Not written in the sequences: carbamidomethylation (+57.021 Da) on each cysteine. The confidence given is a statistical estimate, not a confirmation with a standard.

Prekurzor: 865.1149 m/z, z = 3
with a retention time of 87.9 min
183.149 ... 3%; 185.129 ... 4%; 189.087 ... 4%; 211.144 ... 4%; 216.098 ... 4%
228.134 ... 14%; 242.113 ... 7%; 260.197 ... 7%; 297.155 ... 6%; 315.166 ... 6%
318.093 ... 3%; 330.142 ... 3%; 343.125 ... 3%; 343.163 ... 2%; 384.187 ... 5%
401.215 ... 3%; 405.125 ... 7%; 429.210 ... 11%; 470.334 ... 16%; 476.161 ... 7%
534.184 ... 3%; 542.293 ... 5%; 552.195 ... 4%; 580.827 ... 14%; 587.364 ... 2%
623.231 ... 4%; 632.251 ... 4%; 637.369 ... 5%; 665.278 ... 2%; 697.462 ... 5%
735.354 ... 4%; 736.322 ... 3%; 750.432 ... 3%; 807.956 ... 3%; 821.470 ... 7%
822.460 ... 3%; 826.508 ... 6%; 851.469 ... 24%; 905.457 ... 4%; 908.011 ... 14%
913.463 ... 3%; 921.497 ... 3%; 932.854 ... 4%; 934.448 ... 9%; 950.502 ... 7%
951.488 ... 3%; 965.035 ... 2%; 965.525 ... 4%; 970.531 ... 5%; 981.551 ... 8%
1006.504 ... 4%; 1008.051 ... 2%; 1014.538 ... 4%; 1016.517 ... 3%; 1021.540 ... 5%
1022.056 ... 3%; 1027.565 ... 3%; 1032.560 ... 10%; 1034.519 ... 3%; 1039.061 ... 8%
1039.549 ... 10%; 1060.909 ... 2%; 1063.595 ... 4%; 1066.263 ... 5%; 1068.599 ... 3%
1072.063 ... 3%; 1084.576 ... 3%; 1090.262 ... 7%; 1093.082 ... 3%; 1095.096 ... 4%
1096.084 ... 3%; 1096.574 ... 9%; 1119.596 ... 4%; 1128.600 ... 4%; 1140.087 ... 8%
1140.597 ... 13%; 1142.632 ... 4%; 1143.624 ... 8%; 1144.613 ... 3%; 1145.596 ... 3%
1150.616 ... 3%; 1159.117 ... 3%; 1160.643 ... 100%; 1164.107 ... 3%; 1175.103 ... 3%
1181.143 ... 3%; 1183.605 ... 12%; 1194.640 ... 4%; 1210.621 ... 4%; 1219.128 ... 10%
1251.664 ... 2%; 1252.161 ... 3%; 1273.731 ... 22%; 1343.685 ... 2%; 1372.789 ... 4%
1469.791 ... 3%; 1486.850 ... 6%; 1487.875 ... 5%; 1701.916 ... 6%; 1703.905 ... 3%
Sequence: (carb)-LASSDDFISQNVIPLEAYRNGLK (confident)
PTMs: carbamylation on the N-terminus
Formula: C114H181N31O38
Monoisotopic mass: 2592.3184 Da
Mass error: +1.7 ppm
Explained intensity: 61%
Order not shown by the fragments: R19-G21, L22-K23
Peaks accounted for:
1160.643	y10
851.469	y15(2+)
1273.731	y11
228.134	b2
908.011	y16(2+)
580.827	y10(2+)
1140.597	y20(2+) isotope
1183.605	y21(2+)
429.210	int(SQNV)
1219.128	y22(2+)
1096.574	y19(2+)
981.551	y17(2+)
1140.087	y20(2+)
1143.624	y10-17
1039.061	y18(2+)
821.470	y7
950.502	y8
260.197	y2
405.125	int(SSDD)
1486.850	y13
1701.916	y15
315.166	b3
297.155	b3-18
384.187	b4-18
637.369	y11(2+)
211.144	int(IP)
1372.789	y12
1142.632	y10-18
1210.621	y22-17(2+)
632.251	b6
1063.595	y9
216.098	int(SQ)
330.142	int(SQN)
318.093	int(SDD)
1175.103	y21-17(2+)
807.956	y14(2+)
183.149	int(IP-28)
750.432	y6
1469.791	y13-17
587.364	y5

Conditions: The biological source of the sample is Homo sapiens. Proteolysis: trypsin. The spectra were recorded with HCD fragmentation.